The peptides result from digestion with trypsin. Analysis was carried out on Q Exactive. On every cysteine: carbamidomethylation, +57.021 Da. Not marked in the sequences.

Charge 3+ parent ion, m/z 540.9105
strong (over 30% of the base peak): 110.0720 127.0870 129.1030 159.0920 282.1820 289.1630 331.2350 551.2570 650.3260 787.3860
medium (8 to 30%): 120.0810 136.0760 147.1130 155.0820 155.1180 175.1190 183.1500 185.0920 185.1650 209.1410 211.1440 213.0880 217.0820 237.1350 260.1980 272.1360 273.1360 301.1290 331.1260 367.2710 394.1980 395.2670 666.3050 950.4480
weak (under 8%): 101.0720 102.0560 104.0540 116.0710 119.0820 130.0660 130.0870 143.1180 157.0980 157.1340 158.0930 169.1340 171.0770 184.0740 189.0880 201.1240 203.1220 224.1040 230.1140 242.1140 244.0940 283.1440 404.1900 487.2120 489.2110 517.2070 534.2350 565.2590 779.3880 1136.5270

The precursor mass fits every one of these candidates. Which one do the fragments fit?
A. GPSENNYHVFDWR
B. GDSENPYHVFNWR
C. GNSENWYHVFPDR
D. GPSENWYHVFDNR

GPSENWYHVFDNR, option D.

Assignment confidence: 99%
Fragment annotation: imm(E) = 102.0560, imm(H) = 110.0720, imm(F) = 120.0810, a2 = 127.0870, imm(Y) = 136.0760, b2 = 155.0820, internal-PS-CO = 157.0980, y1-NH3 = 158.0930, imm(W) = 159.0920, y1 = 175.1190, internal-PS = 185.0920, internal-SE-CO = 189.0880, internal-HV-CO = 209.1410, internal-SE = 217.0820, b3-H2O = 224.1040, internal-HV = 237.1350, b3 = 242.1140, internal-EN = 244.0940, y2-NH3 = 272.1360, internal-NW-CO = 273.1360, y2 = 289.1630, internal-NW = 301.1290, internal-SEN = 331.1260, y6++ = 394.1980, y3 = 404.1900, internal-WYH = 487.2120, internal-SENW = 517.2070, y4-NH3 = 534.2350, y4 = 551.2570, y5 = 650.3260, y6 = 787.3860, y7 = 950.4480, y8 = 1136.5270